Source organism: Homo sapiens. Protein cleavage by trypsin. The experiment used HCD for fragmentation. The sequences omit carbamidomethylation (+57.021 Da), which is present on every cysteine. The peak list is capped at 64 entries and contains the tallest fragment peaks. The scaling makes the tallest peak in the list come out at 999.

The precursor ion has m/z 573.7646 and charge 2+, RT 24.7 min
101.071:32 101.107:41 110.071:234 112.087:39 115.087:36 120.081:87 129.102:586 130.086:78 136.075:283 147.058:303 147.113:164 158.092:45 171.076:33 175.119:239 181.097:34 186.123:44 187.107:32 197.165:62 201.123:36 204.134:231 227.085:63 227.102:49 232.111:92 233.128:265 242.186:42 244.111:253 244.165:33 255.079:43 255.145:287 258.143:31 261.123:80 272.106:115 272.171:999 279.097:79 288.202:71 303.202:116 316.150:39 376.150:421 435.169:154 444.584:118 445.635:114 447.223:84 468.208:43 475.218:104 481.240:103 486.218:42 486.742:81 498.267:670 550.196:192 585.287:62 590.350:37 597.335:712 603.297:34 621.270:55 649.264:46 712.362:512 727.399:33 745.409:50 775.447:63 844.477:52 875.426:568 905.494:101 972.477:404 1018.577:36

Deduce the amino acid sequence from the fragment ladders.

The 2+ precursor ion, m/z 573.7646, has neutral mass 1145.515 Da.

y ladder as read from the C-terminus, with water plus a proton (19.018) as the base:
y1 175.119: +156.101 = R
y2 272.171: +97.052 = P
y4 498.267: +226.096 = maybe E + P; order not shown
y5 597.335: +99.068 = V
y6 712.362: +115.027 = D
y7 875.426: +163.064 = Y
y8 972.477: +97.051 = P
Final y -> MH+: 174.04 = maybe S + S

b ions: N-terminus first, starting mass one proton (1.007):
b(n) 272.106: +271.099 = a stretch of undetermined residues
b(n) 435.169: +163.063 = Y
b(n) 550.196: +115.027 = D
b(n) 649.264: +99.068 = V

Result: <gap 174.04>PYDV<gap 226.096>PR, incomplete where a mass is shown.

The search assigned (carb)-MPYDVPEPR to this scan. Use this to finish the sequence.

The gap of 174.04 is (carb)-M, calculated 174.046.
The gap of 226.096 is PE, calculated 226.095.
Whole peptide: calculated 1145.518 Da, measured 1145.515.

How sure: 99%
What each peak is: immonium R-17 (112.087); immonium Y (136.075); a1 (147.058); y1-17 (158.092); y1 (175.119); internal-PE (227.102); internal-PY-28 (233.128); a2 (244.111); y2-17 (255.145); internal-PY (261.123); b2 (272.106); y2 (272.171); internal-YD (279.097); internal-PYD (376.150); b3 (435.169); internal-PYDV (475.218); y4-17 (481.240); y8(2+) (486.742); y4 (498.267); b4 (550.196); y5 (597.335); a5 (621.270); b5 (649.264); y6 (712.362); y7 (875.426); y8 (972.477)